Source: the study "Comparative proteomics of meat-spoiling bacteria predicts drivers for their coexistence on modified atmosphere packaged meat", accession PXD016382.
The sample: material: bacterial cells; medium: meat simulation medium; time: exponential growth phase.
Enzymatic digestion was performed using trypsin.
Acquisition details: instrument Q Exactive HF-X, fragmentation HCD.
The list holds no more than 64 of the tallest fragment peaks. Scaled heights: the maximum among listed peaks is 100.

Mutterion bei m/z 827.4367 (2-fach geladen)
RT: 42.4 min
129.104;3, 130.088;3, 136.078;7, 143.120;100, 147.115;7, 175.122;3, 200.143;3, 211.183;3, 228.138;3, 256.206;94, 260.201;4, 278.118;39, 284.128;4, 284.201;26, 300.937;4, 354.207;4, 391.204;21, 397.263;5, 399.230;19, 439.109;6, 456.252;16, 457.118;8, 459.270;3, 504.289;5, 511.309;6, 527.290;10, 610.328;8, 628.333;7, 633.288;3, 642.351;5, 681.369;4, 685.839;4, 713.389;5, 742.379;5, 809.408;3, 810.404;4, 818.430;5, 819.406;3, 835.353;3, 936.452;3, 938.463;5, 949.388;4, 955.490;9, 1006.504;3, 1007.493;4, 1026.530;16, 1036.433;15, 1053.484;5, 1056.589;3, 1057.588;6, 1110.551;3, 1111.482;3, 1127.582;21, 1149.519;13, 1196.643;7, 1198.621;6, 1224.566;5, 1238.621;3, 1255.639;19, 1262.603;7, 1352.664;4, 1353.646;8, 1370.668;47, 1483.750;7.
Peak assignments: 147.115 is y1 +K, 260.201 is y2 +I, 397.263 is y3 +H, 511.309 is y4 +N, 642.351 is y5 +M, 713.389 is y6 +A, 955.490 is y8 +QN, 1026.530 is y9 +A, 1127.582 is y10 +T, 1198.621 is y11 +A, 1255.639 is y12 +G, 1370.668 is y13 +D, 685.839 is y13^2, 1483.750 is y14 +I, 742.379 is y14^2, 284.201 is b2 +[+57.0215]-II, 399.230 is b3 +D, 456.252 is b4 +G, 527.290 is b5 +A, 628.333 is b6 +T, 129.104 is y1-H2O, 130.088 is y1-NH3, 938.463 is y8-NH3, 1110.551 is y10-NH3, 1238.621 is y12-NH3, 1352.664 is y13-H2O, 1353.646 is y13-NH3, 610.328 is b6-H2O, 681.369 is b7-H2O, 810.404 is b8-NH3, 143.120 is a1, 256.206 is a2, 818.430 is precursor-H2O^2
Sequence: [+57.0215]-IIDGATAQNAMNHIK
Reliability: medium